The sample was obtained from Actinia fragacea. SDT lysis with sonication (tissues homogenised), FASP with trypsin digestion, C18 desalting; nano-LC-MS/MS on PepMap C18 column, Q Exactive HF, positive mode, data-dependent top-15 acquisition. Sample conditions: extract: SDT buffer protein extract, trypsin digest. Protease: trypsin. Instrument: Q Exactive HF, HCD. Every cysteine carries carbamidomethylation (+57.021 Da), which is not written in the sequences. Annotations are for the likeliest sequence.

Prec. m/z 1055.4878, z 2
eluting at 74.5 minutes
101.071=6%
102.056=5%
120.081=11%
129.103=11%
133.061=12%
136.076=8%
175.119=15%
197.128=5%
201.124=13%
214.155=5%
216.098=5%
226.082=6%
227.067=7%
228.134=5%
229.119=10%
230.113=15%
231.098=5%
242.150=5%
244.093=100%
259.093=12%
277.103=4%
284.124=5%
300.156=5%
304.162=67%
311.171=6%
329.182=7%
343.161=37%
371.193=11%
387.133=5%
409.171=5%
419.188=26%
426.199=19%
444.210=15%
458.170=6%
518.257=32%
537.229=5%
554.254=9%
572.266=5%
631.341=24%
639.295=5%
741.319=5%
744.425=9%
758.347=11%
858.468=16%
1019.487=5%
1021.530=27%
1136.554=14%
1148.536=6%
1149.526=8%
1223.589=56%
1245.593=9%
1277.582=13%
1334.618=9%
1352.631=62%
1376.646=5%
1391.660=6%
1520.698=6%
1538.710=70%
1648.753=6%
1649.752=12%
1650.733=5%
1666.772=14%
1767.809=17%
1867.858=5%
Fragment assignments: none
Candidate: none found
Observed mass: 2108.961 Da